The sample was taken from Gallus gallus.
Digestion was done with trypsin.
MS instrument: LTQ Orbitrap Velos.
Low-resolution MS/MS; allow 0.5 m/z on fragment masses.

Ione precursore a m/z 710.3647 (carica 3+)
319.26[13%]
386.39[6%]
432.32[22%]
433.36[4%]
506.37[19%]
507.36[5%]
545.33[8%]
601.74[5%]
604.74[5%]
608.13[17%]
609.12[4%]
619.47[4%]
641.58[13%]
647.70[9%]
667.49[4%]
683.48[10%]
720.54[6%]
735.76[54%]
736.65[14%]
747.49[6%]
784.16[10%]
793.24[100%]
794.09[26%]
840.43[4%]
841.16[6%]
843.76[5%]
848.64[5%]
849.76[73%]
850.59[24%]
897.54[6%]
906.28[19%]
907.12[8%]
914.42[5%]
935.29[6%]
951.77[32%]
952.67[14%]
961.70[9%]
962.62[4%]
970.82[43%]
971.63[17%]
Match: (ac)-M(ox)ELLDSPAPLRPLHDNPR 0.99
Calculated monoisotopic mass: 2128.0735 Da; Precursor error: -0.6 ppm; Share of listed intensity explained: 64%; Backbone bonds with an ion: 9 of 17; Order taken from the database: P7-A8, P9-R11, P12-D15, N16-R18
Ions assigned:
ion	m/z
b2	319.26
y3	386.39
b3	432.32
b3 isotope	433.36
b4	545.33
y10++	608.13
b11++	641.58
y17+++	647.70
y13++	735.76
b6	747.49
y14-H2O++	784.16
y14++	793.24
y7	848.64
y15++	849.76
y16++	906.28
y17-H2O++	961.70
y17++	970.82